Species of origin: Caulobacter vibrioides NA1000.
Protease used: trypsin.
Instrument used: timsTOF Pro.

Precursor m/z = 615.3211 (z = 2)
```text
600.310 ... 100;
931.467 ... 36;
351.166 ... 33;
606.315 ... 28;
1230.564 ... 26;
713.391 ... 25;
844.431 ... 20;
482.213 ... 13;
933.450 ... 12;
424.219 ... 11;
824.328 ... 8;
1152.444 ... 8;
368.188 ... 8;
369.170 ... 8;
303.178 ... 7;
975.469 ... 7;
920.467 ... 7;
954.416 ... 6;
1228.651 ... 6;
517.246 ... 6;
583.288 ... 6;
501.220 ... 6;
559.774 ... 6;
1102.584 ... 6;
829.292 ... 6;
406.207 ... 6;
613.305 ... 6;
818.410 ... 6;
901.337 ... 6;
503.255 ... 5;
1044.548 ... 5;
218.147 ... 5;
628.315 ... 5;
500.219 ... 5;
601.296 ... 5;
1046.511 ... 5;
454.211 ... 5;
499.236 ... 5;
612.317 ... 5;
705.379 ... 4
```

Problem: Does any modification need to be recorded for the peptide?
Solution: None to report.

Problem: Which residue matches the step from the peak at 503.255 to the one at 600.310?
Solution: The gap equals 97.055 and corresponds to proline (P), which has a residue mass of 97.053.

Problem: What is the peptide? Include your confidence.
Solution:
#1 QGLSMLPAEQR - 0.99

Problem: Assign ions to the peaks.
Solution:
303.178 → y2
368.188 → b4-H2O
369.170 → b4-NH3
499.236 → b5-H2O
500.219 → b5-NH3
503.255 → y4
517.246 → b5
583.288 → y5-NH3
600.310 → y5
606.315 → precursor-H2O^2
612.317 → b6-H2O
613.305 → b6-NH3
713.391 → y6
844.431 → y7
931.467 → y8
1044.548 → y9